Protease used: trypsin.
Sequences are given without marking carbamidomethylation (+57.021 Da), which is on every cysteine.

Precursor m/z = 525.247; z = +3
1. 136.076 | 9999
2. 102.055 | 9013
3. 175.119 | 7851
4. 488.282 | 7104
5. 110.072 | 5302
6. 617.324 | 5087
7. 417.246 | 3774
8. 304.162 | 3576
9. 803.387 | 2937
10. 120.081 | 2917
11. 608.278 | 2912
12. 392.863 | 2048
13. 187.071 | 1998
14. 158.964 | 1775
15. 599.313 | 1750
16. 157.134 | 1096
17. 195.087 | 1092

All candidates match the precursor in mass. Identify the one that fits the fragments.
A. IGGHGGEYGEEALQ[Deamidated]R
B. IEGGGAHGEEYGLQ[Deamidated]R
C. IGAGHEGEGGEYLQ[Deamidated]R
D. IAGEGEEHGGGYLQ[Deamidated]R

IGGHGGEYGEEALQ[Deamidated]R, labeled A. Matched b and y ions: 7 for A, 3 for B, 3 for C and 3 for D.

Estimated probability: 0.98
Fragment matches:
ion	m/z
imm Y	136.08
imm E	102.06
y1	175.12
y4	488.28
imm H	110.07
y5	617.32
y3	417.25
y2	304.16
y7	803.39
b7	608.28
GE internal	187.07
y5-H2O	599.31
GH internal	195.09